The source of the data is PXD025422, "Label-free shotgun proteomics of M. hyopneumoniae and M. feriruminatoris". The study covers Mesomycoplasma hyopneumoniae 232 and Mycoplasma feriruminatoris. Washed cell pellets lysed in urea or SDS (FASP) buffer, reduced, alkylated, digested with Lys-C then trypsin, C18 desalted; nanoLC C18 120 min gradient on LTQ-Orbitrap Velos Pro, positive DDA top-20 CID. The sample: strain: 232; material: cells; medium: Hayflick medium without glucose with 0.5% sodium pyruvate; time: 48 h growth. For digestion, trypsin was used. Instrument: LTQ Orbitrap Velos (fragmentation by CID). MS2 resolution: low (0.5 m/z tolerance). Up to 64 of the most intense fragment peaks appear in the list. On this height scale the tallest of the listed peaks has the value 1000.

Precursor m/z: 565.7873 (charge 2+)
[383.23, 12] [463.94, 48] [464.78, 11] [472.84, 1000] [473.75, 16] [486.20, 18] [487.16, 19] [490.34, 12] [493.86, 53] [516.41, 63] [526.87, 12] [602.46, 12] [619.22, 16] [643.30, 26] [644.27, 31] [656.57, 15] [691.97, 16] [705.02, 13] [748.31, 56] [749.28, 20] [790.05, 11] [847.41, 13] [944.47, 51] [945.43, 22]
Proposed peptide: VSPVEENTQK - 99%
Mods: none; Elemental formula: C47H79N13O19; Precursor mass error: -1.3 ppm; Bonds covered: 3 of 9; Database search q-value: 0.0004; From protein: Uncharacterized protein (mhp366, Q600T8); Location: 60-69; Organism: Mesomycoplasma hyopneumoniae; Residues whose order the peaks leave open: P3-V4, E5-K10
Marked peaks: 472.84: y8(2+); 516.41: y9(2+); 748.31: y6; 944.47: y8; 463.94: y8-18(2+); 945.43: y8 isotope; 749.28: y6 isotope